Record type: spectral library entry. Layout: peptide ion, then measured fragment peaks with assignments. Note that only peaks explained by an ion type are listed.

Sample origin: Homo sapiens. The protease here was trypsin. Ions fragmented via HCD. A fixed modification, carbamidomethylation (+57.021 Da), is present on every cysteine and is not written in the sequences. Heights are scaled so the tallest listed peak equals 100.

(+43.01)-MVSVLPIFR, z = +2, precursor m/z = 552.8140
112.086/1 <Imm-R-NH3>
120.081/25 <Imm-F>
147.058/10 <a1>
159.112/3 <VS-CO internal>
175.118/13 <y1>
183.149/7 <LP-CO internal>
187.107/4 <VS internal>
211.144/7 <LP internal>
233.164/3 <IF-CO internal>
246.126/100 <a2>
261.158/1 <IF internal>
268.165/2 <VSV-H2O internal>
274.122/9 <b2>
286.177/1 <VSV internal>
300.190/2 <SVL internal>
305.160/8 <y2-NH3>
322.186/2 <y2>
343.143/8 <b3-H2O>
358.211/2 <PIF internal>
361.153/8 <b3>
397.244/2 <SVLP internal>
418.244/2 <y3-NH3>
435.268/1 <y3>
442.211/1 <b4-H2O>
515.296/14 <y4-NH3>
532.323/24 <y4>
628.385/2 <y5-NH3>
645.407/16 <y5>
744.477/8 <y6>
813.503/1 <y7-H2O>
831.508/76 <y7>
930.578/10 <y8>
Match probability: 99%

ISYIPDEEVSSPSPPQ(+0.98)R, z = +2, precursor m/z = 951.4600
183.113/2 <b2-H2O>
201.123/4 <b2>
213.086/2 <PD internal>
342.127/3 <PDE internal>
346.176/41 <b3-H2O>
364.186/19 <b3>
471.172/8 <PDEE internal>
498.266/3 <y4>
570.240/2 <PDEEV internal>
682.358/13 <y6>
713.324/13 <y13 2+>
769.387/8 <y7>
856.420/16 <y8>
942.442/3 <prec-H2O 2+>
955.476/3 <y9>
1213.565/3 <y11>
1328.589/3 <y12>
1425.643/100 <y13>
Match probability: 99%

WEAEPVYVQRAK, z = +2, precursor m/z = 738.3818
102.055/7 <Imm-E>
129.102/12 <y1-H2O>
136.076/7 <Imm-Y>
147.113/10 <y1>
159.092/29 <Imm-W>
201.124/12 <y2-NH3>
288.135/15 <a2>
316.129/31 <b2>
330.132/5 <EAE internal>
387.164/24 <b3>
502.315/4 <y4>
764.444/17 <y6>
960.564/100 <y8>
1160.643/42 <y10>
1289.688/13 <y11>
Match probability: 99%

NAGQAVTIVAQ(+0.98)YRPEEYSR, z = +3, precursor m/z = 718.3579
143.118/9 <AV-CO internal>
158.092/31 <a2>
169.060/6 <b2-NH3>
171.112/6 <AV internal>
173.128/11 <VT-CO internal>
175.118/8 <y1>
186.087/52 <b2>
187.143/11 <TI-CO internal>
201.086/6 <AQ(+0.98) internal>
201.123/12 <VT internal>
215.138/11 <TI internal>
226.083/6 <b3-NH3>
243.109/7 <b3>
257.123/16 <AGQ internal>
299.173/8 <QAV internal>
356.191/7 <GQAV internal>
550.261/14 <y8 2+>
650.307/13 <y10 2+>
756.378/30 <y12 2+>
806.901/100 <y13 2+>
856.427/49 <y14 2+>
891.954/93 <y15 2+>
955.975/15 <y16 2+>
984.493/93 <y17 2+>
Match probability: 99%